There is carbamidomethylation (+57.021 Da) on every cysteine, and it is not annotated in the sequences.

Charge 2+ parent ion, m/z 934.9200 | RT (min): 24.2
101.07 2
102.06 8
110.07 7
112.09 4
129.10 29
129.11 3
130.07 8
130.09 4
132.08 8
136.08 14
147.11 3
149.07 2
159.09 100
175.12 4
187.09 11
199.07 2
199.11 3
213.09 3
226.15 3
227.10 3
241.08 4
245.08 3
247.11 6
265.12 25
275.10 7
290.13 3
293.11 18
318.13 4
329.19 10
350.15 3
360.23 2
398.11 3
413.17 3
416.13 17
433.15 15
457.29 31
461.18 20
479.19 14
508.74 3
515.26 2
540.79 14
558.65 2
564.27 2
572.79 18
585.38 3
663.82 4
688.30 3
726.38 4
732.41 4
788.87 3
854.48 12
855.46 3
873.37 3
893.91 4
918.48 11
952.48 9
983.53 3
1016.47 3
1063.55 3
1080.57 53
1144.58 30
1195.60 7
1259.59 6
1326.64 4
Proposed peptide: EYWMDPEGEM(+15.99)KPGRK 99%
Chemical formula: C81H121N21O26S2
Calculated mass: 1867.8233 Da
Precursor error: +1.1 ppm
Intensity explained: 76%
Bonds covered: 10 of 14
Protein match: Activated RNA polymerase II transcriptional coactivator p15 (SUB1, P53999)
Position in protein: 87-101
Species: Homo sapiens
Neutral mass: 1867.825 Da
Interpreted peaks: y(1) at 147.11 | y(3) at 360.23 | y(4) at 457.29 | y(5) at 585.38 | y(6) at 732.41 | y(8) at 918.48 | y(10) at 1144.58 | y(10)²⁺ at 572.79 | y(11) at 1259.59 | y(13)²⁺ at 788.87 | b(2) at 293.11 | b(3) at 479.19 | y(1)-H2O at 129.10 | y(1)-NH3 at 130.09 | y(8)-CH4SO at 854.48 | y(9)-CH4SO at 983.53 | y(9)-H2O²⁺ at 515.26 | y(10)-CH4SO at 1080.57 | y(10)-CH4SO²⁺ at 540.79 | y(10)-NH3²⁺ at 564.27 | y(11)-CH4SO at 1195.60 | y(12)-CH4SO at 1326.64 | b(2)-H2O at 275.10 | b(3)-H2O at 461.18 | a(1) at 102.06 | a(2) at 265.12 | int(PE-CO) at 199.11 | int(DP) at 213.09 | int(KP) at 226.15 | int(PE) at 227.10 | int(WM-CO) at 290.13 | int(WM) at 318.13 | int(YW) at 350.15 | int(PEGE) at 413.17 | immonium R-NH3 at 112.09 | immonium Y at 136.08 | immonium W at 159.09

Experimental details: The analysed material came from Homo sapiens. Recorded for this sample: material: peripheral blood mononuclear cells; treatment: untreated control; extract: nuclear proteins; method: Q Exactive LC-MS/MS. Proteins were digested with trypsin. The spectra were recorded with HCD fragmentation.